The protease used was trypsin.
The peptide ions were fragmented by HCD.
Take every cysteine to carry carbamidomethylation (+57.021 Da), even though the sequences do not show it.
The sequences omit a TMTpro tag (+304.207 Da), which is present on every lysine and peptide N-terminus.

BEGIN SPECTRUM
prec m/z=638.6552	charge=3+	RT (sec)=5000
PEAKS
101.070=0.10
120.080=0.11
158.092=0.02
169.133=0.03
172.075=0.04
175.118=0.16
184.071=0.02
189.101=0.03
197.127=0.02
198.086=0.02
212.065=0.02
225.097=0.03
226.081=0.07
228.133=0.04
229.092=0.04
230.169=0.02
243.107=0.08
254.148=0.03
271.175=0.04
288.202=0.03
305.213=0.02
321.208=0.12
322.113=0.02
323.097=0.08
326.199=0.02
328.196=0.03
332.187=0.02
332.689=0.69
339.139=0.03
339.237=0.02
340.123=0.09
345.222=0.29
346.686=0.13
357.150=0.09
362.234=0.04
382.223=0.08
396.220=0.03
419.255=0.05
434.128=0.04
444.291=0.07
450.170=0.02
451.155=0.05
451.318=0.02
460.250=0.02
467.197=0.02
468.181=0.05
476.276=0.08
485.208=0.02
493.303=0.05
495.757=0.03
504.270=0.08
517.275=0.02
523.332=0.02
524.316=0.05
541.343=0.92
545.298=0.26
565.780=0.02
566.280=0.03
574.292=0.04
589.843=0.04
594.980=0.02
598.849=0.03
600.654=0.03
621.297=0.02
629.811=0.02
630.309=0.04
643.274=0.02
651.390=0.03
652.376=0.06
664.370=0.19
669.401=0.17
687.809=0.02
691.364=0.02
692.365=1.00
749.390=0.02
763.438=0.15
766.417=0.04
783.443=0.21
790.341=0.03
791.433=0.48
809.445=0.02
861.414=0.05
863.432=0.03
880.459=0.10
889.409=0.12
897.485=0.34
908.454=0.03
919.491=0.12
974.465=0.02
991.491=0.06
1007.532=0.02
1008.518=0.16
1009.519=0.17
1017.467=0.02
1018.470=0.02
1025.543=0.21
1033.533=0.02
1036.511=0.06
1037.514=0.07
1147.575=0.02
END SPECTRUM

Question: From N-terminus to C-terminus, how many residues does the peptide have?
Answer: Number of residues: 15.

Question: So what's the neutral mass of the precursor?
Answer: 1912.944 Da, obtained as 3 × (m/z − 1.00728).

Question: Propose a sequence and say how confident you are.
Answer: {"GGGS(ph)FVQNNQPVGLR": "99%"}

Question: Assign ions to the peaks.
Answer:
b5-98	692.365
y5	541.343
b6-98	791.433
y8	897.485
y3	345.222
b4-98	545.298
y9	1025.543
y7	783.443
y9-17+i	1009.519
y6	669.401
y9-17	1008.518
y1	175.118
b6	889.409
b7-98	919.491
immonium F	120.080
y8-17	880.459
immonium Q	101.070
int QNN	357.150
int QN	243.107
b3	476.276
y4	444.291
y6-17	652.376
a6	861.414
y5-17	524.316
b2	419.255
b1	362.234
y5(2+)	271.175
int VQ	228.133
y7-17	766.417
int NN	229.092
y2	288.202
int PV-28	169.133
int PVG	254.148
b5	790.341
y3-17	328.196
b7+i	1018.470
b7	1017.467
b8-98	1033.533
b4	643.274
y1-17	158.092
intact tag	305.213
int PV	197.127
int QNNQ	485.208
b9-98	1147.575

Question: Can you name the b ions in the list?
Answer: b1, b2, b3, b4, b5, b6 and b7.

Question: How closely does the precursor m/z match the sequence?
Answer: Calc. m/z 638.6566, error -2.3 ppm.

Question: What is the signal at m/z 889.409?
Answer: mz=889.409; ion=b6; description=the first 6 residues (GGGSFV), charge 1+